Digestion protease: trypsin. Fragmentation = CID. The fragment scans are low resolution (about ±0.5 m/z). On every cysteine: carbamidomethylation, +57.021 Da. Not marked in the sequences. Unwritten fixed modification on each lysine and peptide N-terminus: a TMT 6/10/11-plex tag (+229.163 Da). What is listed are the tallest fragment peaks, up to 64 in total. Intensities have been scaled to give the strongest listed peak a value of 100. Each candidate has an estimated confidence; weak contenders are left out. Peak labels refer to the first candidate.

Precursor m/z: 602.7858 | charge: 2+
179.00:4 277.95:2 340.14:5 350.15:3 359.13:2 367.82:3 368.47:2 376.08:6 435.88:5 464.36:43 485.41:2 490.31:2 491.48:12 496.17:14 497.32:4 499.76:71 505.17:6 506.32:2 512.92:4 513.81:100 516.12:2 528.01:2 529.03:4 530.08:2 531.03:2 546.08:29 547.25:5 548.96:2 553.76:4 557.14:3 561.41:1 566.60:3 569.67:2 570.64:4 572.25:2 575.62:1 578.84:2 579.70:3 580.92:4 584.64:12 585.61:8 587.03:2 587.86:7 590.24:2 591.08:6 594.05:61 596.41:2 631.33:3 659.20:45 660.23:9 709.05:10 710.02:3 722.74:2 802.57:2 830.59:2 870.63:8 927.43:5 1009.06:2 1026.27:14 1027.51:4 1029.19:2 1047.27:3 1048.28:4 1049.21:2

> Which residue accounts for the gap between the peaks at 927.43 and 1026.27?
A gap of 98.84 fits valine (V), residue mass 99.07.

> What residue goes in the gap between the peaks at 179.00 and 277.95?
A difference of 98.95 is observed; it matches valine (V), residue mass 99.07.

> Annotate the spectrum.
mz,ion
179.00,y1
277.95,y2
546.08,y5
709.05,y6
496.17,b2
659.20,b3
927.43,b6
464.36,b6^2+
1026.27,b7
513.81,b7^2+
529.03,y5-NH3
631.33,a3
594.05,precursor-H2O^2+
497.32,b2 13C
530.08,y5-NH3 13C
547.25,y5 13C
660.23,b3 13C
710.02,y6 13C

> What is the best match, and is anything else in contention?
EHYPNGVC (firm, 98%)

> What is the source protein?
F-actin-capping protein subunit alpha-2 (CAPZA2, P47755, Homo sapiens), residues 134 to 141; the same sequence is also encoded elsewhere (other genes: 1).